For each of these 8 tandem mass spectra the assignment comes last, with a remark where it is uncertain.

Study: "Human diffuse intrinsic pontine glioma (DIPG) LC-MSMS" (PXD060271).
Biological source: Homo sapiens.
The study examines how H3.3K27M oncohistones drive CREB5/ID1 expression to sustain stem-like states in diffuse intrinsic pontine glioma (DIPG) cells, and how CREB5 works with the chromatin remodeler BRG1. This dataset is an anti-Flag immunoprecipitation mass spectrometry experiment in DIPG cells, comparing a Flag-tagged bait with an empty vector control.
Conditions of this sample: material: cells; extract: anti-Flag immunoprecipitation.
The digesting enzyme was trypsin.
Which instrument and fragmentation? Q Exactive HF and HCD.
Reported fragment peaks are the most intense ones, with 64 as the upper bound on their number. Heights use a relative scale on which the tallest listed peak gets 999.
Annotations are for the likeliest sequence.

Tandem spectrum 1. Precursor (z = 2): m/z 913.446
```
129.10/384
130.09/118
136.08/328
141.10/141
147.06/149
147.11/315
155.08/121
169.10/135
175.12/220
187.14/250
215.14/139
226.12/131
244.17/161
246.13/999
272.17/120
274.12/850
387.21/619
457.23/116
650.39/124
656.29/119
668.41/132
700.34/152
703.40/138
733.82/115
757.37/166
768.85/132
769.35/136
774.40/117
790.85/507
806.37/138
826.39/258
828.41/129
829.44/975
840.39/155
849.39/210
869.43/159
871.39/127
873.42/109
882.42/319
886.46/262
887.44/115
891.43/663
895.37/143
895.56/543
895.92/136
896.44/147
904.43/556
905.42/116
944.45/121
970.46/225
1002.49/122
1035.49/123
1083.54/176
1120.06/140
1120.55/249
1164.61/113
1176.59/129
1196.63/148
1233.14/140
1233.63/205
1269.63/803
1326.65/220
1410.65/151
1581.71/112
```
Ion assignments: none made
Match: none found

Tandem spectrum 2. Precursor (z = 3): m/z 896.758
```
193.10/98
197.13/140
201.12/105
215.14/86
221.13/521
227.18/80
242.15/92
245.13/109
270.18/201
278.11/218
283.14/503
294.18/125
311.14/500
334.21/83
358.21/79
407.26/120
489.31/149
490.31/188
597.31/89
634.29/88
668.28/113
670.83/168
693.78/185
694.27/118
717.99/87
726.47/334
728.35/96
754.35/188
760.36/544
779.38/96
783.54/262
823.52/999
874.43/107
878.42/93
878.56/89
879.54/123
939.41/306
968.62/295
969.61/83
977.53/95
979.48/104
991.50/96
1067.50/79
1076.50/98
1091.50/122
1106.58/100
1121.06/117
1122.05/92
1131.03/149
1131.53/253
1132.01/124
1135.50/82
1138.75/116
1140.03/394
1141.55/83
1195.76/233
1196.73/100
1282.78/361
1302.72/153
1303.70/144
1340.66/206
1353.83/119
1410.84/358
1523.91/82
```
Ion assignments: 760.36 y21+++; 283.14 a2+; 311.14 b2+; 1140.03 y21++; 1131.53 y21-NH3++; 1302.72 y12+; 1131.03 y21-H2O++; 294.18 internal VPP; 1091.50 y20++; 1106.58 y10+; 728.35 y13++; 977.53 y9+; 215.14 y4-NH3++
Match: FYVPPTQEDGVDPVEAFAQNVLSK and a calcium ion in place of two protons (+37.947 Da), position not fixed by the fragments
P(correct): 0.40

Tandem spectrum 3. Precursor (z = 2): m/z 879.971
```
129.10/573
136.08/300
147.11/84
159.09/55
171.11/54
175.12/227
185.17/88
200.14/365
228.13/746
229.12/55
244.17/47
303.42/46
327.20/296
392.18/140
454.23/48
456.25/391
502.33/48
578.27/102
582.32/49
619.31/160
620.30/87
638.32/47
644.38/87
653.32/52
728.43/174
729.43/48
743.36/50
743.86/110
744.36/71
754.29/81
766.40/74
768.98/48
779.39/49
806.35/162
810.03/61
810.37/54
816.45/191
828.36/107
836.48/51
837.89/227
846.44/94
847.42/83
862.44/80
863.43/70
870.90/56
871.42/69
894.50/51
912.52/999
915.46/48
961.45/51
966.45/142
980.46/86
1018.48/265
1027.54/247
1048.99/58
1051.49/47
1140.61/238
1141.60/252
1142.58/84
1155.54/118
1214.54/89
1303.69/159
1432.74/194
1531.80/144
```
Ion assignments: 912.52 y8+; 228.13 b2+; 129.10 a1+; 456.25 b4+; 200.14 a2+; 136.08 Imm-Y; 327.20 b3+; 1027.54 y9+; 1432.74 y12+; 728.43 y6+; 619.31 b5+; 1303.69 y11+; 1531.80 y13+; 392.18 internal VEY; 147.11 y1+; 847.42 b7+; 766.40 y13++; 229.12 internal VE; 171.11 internal AV; 894.50 y8-H2O+; 582.32 internal PEVQK; 502.33 y4+; 454.23 internal PEVQ; 638.32 internal PSPEVQ
Match: [+57.0215]-VAVEYLDPSPEVQKK
P(correct): 0.70

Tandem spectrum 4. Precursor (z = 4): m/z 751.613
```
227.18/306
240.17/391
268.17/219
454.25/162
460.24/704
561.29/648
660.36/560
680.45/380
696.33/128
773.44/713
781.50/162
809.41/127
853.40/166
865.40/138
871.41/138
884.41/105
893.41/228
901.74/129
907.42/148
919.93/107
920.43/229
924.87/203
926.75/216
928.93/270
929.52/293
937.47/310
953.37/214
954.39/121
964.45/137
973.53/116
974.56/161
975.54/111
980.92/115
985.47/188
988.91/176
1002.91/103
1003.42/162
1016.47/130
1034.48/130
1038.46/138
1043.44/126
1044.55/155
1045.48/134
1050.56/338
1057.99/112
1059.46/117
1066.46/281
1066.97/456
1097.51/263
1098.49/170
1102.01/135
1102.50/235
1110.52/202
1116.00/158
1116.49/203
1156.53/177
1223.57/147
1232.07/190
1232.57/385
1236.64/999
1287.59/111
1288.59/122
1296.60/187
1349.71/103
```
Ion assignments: 773.44 y7+; 460.24 y4+; 561.29 y5+; 660.36 y6+; 1232.57 y23++ iso1; 227.18 b2+; 929.52 y9+; 928.93 y17++; 1102.50 y20-NH3++ iso1; 920.43 y17-NH3++; 893.41 y16++; 1110.52 y20++; 1232.07 y23++; 985.47 y18++; 1296.60 y24++; 853.40 b9-H2O+; 1044.55 y10+; 1223.57 y23-NH3++; 871.41 b9+; 1102.01 y20-NH3++; 1016.47 b10-H2O+; 1034.48 b10+; 696.33 b7-NH3+; 1288.59 b13-NH3+; 1057.99 y19-H2O++; 1287.59 y24-H2O++; 919.93 y17-H2O++; 884.41 y16-H2O++
Match: ILGQEGDASYLASEISTWDGVIVTPSEK, carrying a potassium ion in place of a proton (+37.956 Da) at an undetermined site
P(correct): 0.90
Protein match: Interleukin enhancer-binding factor 2 (ILF2, Q12905)
Protein positions: 329-356

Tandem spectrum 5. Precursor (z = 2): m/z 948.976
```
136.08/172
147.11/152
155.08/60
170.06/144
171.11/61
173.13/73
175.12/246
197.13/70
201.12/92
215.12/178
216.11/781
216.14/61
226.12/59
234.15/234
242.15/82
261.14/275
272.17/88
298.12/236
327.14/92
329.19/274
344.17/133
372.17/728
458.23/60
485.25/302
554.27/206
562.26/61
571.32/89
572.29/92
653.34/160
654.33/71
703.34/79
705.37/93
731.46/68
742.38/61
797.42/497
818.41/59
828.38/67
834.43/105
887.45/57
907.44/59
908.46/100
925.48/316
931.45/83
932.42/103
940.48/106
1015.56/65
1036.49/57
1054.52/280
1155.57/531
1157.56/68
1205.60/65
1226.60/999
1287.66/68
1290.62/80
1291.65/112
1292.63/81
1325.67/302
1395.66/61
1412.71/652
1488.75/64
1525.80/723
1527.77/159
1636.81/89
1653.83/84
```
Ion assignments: 1226.60 y11+; 216.11 a1+; 372.17 b2+; 1525.80 y14+; 1412.71 y13+; 1155.57 y10+; 797.42 y7+; 925.48 y8+; 1325.67 y12+; 485.25 b3+; 1054.52 y9+; 329.19 y3+; 175.12 y1+; 554.27 b4-H2O+; 653.34 b5-H2O+; 344.17 a2+; 908.46 y8-NH3+; 201.12 internal LS; 1636.81 y15-NH3+; 571.32 y5+; 272.17 y2+; 1653.83 y15+; 242.15 internal QL; 173.13 internal LS-CO; 171.11 internal VA; 155.08 internal GP; 226.12 internal QP
Match: [+57.0215]-WQLSVATEQPELEGPR
P(correct): 0.85
Mods: carbamidomethylation on the N-terminus
Elemental formula: C83H129N23O28
Monoisotopic mass: 1895.9377 Da
Explained intensity: 68%
Protein match: Nucleolar RNA helicase 2 (DDX21, Q9NR30)
Protein positions: 703-718

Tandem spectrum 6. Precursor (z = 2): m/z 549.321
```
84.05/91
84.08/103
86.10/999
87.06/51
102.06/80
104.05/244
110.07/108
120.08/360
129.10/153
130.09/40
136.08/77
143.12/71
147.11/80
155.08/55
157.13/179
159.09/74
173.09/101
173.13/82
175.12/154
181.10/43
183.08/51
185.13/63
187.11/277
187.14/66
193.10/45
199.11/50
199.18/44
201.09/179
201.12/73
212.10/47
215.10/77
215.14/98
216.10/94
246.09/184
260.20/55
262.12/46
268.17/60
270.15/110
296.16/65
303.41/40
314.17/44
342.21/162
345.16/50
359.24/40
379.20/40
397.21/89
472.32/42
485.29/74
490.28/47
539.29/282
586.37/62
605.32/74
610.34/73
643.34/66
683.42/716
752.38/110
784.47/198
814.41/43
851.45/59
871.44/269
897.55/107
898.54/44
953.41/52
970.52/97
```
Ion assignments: 86.10 Imm-L/I; 683.42 y6+; 784.47 y7+; 201.09 b2+; 157.13 internal AL-CO; 342.21 y6++; 175.12 y1+; 897.55 y8+; 173.09 a2+; 215.14 internal LT; 84.05 Imm-E-H2O; 397.21 b4-H2O+; 102.06 a1+; 187.14 internal LT-CO; 296.16 b3-H2O+; 185.13 internal AL; 586.37 y5+; 183.08 b2-H2O+; 87.06 Imm-N; 199.11 internal TP; 212.10 internal PN; 314.17 b3+; 181.10 internal TP-H2O; 472.32 y4+; 359.24 y3+
Match: EALTPNLLAR
P(correct): 0.99
Mods: none
Elemental formula: C48H84N14O15
Monoisotopic mass: 1096.6241 Da
Explained intensity: 49%
Protein match: RNA cytidine acetyltransferase (NAT10, Q9H0A0)
Protein positions: 127-136

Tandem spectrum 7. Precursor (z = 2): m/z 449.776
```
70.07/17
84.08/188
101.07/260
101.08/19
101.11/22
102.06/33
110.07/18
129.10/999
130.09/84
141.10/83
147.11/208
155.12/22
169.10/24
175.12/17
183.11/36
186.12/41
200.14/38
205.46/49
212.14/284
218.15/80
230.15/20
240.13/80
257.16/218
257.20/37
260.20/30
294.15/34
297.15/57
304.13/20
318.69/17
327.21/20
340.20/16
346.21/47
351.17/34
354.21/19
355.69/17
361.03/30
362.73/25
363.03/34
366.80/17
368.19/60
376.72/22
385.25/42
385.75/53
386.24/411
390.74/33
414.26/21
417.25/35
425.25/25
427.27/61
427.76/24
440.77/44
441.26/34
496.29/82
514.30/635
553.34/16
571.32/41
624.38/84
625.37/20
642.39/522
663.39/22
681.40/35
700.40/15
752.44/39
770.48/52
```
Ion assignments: 129.10 y1-H2O+; 514.30 y6+; 642.39 y7+; 101.07 a1+; 257.16 b2+; 147.11 y1+; 84.08 Imm-K-NH3; 130.09 y1-NH3+; 141.10 internal PA-CO; 240.13 b2-NH3+; 218.15 y2+; 368.19 internal PAGAA; 297.15 internal PAGA; 385.75 y8++; 770.48 y8+; 346.21 y4+; 440.77 precursor-H2O++; 385.25 b3+; 752.44 b8+; 200.14 y2-H2O+; 257.20 internal KK; 417.25 y5+; 681.40 b7+; 441.26 precursor-NH3++; 169.10 internal PA; 376.72 b8++; 663.39 b7-H2O+; 101.11 Imm-K; 625.37 y7-NH3+; 354.21 internal KPAG; 70.07 Imm-P; 553.34 b5+
Match: [+57.0215]-AKKPAGAAK
P(correct): 0.75
Runners-up: AK[+57.0215]KPAGAAK (0.10)
Localization is not certain.
Protein match: Histone H1.4 (H1-4, P10412)
Protein positions: 128-136

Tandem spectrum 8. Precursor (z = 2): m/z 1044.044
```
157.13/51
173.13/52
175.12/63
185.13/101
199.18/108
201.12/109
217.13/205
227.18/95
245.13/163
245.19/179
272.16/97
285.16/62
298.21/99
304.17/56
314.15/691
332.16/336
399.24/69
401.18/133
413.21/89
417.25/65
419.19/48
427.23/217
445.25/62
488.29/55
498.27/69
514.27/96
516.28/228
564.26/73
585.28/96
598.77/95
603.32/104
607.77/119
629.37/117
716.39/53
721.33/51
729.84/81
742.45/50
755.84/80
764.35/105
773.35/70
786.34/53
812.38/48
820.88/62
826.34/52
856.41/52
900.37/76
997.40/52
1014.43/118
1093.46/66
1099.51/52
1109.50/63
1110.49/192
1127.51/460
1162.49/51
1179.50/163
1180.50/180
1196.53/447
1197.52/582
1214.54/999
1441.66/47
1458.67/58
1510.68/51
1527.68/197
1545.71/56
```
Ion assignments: 1214.54 b12+; 314.15 internal SPF-H2O; 1197.52 b12-NH3+; 1127.51 b11+; 1196.53 b12-H2O+; 332.16 internal SPF; 516.28 internal PFSIA; 217.13 internal PF-CO; 1527.68 b15-H2O+; 1110.49 b11-NH3+; 245.19 y2+; 245.13 internal PF; 1014.43 b10+; 629.37 internal PFSIAL; 201.12 internal LS; 185.13 internal IA; 298.21 internal IAL; 272.16 internal SIA; 227.18 y2-H2O+; 413.21 b4+; 900.37 b9+; 1109.50 b11-H2O+; 445.25 internal LSPF; 285.16 b3+; 1458.67 b14+; 1545.71 b15+; 786.34 b8+; 997.40 b10-NH3+; 173.13 internal LS-CO; 157.13 internal IA-CO; 419.19 internal SPFS; 1441.66 b14-NH3+
Match: VGQQGDSNNNLSPFSIALLL
P(correct): 0.99
Mods: none
Elemental formula: C91H147N25O31
Monoisotopic mass: 2086.0695 Da
Explained intensity: 70%
Protein match: Fanconi anemia group I protein (FANCI, Q9NVI1)
Protein positions: 295-314